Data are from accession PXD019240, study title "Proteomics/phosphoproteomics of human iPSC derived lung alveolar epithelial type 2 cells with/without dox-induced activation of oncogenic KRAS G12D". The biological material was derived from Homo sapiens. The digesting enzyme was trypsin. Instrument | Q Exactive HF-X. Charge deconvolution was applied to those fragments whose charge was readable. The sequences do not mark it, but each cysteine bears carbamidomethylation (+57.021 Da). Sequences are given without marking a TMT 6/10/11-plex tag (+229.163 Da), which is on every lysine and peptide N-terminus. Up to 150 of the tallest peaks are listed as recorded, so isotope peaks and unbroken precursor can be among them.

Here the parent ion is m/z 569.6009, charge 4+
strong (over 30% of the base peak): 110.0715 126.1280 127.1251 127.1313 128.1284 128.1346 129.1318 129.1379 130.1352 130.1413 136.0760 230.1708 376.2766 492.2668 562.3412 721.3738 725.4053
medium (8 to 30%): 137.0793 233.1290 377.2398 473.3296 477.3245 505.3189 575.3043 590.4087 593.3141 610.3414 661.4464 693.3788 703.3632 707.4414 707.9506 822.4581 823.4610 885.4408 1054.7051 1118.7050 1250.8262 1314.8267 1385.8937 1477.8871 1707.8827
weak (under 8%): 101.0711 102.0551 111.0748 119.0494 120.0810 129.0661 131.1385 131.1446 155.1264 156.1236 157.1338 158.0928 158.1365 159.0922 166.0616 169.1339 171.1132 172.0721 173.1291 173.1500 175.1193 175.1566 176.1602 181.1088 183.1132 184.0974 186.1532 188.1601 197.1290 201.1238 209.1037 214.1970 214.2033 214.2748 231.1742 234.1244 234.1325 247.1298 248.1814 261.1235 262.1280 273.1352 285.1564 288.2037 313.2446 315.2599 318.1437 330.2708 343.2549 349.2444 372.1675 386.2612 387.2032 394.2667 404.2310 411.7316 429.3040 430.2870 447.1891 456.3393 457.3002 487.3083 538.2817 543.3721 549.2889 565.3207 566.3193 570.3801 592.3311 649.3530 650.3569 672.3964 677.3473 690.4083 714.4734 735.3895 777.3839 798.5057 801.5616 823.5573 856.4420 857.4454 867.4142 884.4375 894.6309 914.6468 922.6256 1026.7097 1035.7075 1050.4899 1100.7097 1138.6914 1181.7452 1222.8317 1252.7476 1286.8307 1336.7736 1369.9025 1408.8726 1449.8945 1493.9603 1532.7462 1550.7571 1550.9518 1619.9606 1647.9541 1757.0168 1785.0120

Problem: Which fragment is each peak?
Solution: 110.0715 [Imm-H] | 111.0748 [Imm-H isotope] | 126.1280 [tag reporter] | 127.1251 [tag reporter] | 127.1313 [tag reporter] | 128.1284 [tag reporter] | 128.1346 [tag reporter] | 129.1318 [tag reporter] | 129.1379 [tag reporter] | 130.1352 [tag reporter] | 130.1413 [tag reporter] | 131.1385 [tag reporter] | 131.1446 [tag reporter] | 136.0760 [Imm-Y] | 137.0793 [Imm-Y isotope] | 230.1708 [cleaved tag] | 231.1742 [cleaved tag isotope] | 315.2599 [a1+] | 343.2549 [b1+] | 372.1675 [internal-YHA] | 376.2766 [y1+] | 456.3393 [b2+] | 477.3245 [y2+] | 543.3721 [b3+] | 590.4087 [y3+] | 661.4464 [y4+] | 672.3964 [b4-H2O+] | 690.4083 [b4+] | 798.5057 [y5+] | 1054.7051 [b6-CH4SO+] | 1118.7050 [b6+] | 1250.8262 [b8-CH4SO+] | 1286.8307 [a8+] | 1314.8267 [b8+] | 1449.8945 [a9+] | 1477.8871 [b9+] | 1550.9518 [b10-CH4SO+]

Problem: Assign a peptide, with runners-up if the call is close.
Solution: LLSM[Oxidation]AKPVYHAITK
Est. probability: 99%
Close rivals: none in contention

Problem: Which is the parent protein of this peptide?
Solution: U5 small nuclear ribonucleoprotein 200 kDa helicase (SNRNP200, O75643), residues 1539 to 1552.

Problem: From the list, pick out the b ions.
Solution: b1, b2, b3, b4, b6, b8 and b9.

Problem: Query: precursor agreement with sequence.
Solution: theoretical_mz=569.6008; error=+0.1 ppm.

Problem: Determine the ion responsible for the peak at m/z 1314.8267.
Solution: m/z 1314.8267, ion b8+, the first 8 residues (LLSMAKPV), charge 1+.